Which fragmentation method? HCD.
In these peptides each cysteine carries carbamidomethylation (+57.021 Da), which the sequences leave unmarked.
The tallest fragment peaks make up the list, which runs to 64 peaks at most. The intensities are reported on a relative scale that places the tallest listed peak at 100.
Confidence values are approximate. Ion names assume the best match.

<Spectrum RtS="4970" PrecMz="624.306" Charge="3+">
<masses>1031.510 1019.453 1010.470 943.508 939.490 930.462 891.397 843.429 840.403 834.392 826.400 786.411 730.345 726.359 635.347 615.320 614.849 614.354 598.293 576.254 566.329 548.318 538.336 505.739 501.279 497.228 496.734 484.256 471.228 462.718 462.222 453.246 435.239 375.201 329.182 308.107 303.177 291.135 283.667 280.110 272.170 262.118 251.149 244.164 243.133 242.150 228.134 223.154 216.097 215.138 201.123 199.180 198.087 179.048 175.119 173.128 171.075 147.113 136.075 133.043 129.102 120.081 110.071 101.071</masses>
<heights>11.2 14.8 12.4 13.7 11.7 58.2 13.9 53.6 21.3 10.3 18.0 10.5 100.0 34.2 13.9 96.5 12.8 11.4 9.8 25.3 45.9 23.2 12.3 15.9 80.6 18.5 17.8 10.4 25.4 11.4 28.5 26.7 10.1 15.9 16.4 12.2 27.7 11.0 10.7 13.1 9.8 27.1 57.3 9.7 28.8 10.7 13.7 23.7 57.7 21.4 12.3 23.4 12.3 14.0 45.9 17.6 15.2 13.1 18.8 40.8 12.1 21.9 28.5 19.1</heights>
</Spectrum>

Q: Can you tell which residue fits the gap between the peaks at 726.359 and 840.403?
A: The spacing of 114.044 matches asparagine (N), whose residue mass is 114.043.

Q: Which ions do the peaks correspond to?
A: y1 (175.119), y2 (303.177), y4 (501.279), y5 (615.320), y6 (730.345), y7 (843.429), y8 (930.462), y9 (1031.510), b2 (251.149), b4 (453.246), b5 (566.329), b5^2+ (283.667), b6 (726.359), b7 (840.403), b8^2+ (471.228), y5-17 (598.293), y7-17 (826.400), b4-18 (435.239), b5-18 (548.318), b8-18^2+ (462.222), b8-17^2+ (462.718), b9-18 (1010.470), b9-18^2+ (505.739), a2 (223.154), a5 (538.336), internal SL-28 (173.128), internal NT-18 (198.087), internal SL (201.123), internal LT (215.138), internal NT (216.097), Imm-Q (101.071), Imm-H (110.071), Imm-C(cam) (133.043)

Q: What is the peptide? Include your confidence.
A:
- HLTTLCNTSLDNPTQR - 99%

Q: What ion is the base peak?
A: That's y6 at m/z 730.345, in other words the last 6 residues (DNPTQR), charge 1+.

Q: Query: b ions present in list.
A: b2, b4, b5, b6, b7 and b8.

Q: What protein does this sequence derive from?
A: ATP synthase mitochondrial F1 complex assembly factor 2 (ATPAF2, Q8N5M1), residues 107 to 122.

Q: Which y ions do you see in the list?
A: y1, y2, y4, y5, y6, y7, y8 and y9.